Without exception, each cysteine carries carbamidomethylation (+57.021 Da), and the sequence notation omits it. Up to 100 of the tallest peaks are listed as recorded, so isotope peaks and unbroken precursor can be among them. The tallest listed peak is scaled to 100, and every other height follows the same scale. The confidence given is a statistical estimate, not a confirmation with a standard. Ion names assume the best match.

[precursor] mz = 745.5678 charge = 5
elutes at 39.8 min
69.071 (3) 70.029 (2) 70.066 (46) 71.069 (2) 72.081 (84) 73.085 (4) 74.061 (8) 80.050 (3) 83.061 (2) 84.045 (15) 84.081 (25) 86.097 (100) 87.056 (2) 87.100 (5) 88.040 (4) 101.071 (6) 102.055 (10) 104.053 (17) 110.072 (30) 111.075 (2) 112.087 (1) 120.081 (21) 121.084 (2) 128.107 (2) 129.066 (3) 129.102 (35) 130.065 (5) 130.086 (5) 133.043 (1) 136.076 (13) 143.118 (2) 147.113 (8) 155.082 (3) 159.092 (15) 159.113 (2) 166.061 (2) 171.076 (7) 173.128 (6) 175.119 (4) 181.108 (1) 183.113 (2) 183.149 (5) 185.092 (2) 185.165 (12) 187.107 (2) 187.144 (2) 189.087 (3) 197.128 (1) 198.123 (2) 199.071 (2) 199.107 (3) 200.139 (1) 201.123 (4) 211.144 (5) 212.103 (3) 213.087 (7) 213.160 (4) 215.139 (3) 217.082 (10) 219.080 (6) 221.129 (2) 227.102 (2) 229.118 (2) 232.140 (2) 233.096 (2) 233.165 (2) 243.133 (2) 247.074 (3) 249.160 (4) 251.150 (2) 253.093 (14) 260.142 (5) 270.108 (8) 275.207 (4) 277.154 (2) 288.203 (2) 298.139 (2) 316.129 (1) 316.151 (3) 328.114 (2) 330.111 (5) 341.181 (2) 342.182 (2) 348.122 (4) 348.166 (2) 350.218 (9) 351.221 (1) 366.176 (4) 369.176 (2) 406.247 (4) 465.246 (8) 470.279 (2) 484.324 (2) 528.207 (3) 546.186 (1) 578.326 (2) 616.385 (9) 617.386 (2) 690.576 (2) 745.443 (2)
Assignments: 147.113 -> y1 | 74.061 -> y1^2 | 275.207 -> y2 | 406.247 -> y3 | 616.385 -> y5 | 213.160 -> b2 | 350.218 -> b3 | 465.246 -> b4 | 578.326 -> b5 | 129.102 -> y1-H2O | 130.086 -> y1-NH3 | 185.165 -> a2 | 155.082 -> internal-PG | 173.128 -> internal-IS-CO | 183.113 -> internal-IS-H2O | 183.149 -> internal-PI-CO | 185.092 -> internal-DP-CO | 189.087 -> internal-SE-CO | 199.071 -> internal-SE-H2O | 199.107 -> internal-EP-CO | 201.123 -> internal-IS | 211.144 -> internal-PI | 213.087 -> internal-DP | 215.139 -> internal-IE-CO | 217.082 -> internal-SE | 219.080 -> internal-DM-CO | 227.102 -> internal-EP | 229.118 -> internal-DI | 233.096 -> internal-MT | 243.133 -> internal-IE | 247.074 -> internal-DM | 251.150 -> internal-IH | 253.093 -> internal-HD | 260.142 -> internal-MK | 270.108 -> internal-PGD | 298.139 -> internal-DIS-H2O | 316.129 -> internal-WE | 316.151 -> internal-DIS | 328.114 -> internal-DPD | 330.111 -> internal-SEM-H2O | 342.182 -> internal-PIM | 348.122 -> internal-SEM | 366.176 -> internal-IHD | 369.176 -> internal-PGDV | 470.279 -> internal-PIMK | 528.207 -> internal-PDWE | 70.066 -> Imm-P | 72.081 -> Imm-V | 84.045 -> Imm-E-H2O | 84.081 -> Imm-K-NH3 | 86.097 -> Imm-L/I | 87.056 -> Imm-N | 88.040 -> Imm-D | 102.055 -> Imm-E | 104.053 -> Imm-M | 110.072 -> Imm-H | 112.087 -> Imm-R-NH3 | 159.092 -> Imm-W | 71.069 -> Imm-P isotope | 73.085 -> Imm-V isotope | 87.100 -> Imm-L/I isotope | 111.075 -> Imm-H isotope | 351.221 -> b3 isotope | 617.386 -> y5 isotope
Proposed sequence: VIHDISEMNRIEPGDVLVTDMTDPDWEPIMKK
Confidence in the match: 0.90
Could also be: none close
Theoretical neutral mass: 3722.7994 Da
Explained intensity: 84%
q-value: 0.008
Stretches of unproven order: V1-I2, S6-E27, P28-I29

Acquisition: The peptides come from proteins digested with trypsin. Data were collected on Q Exactive HF.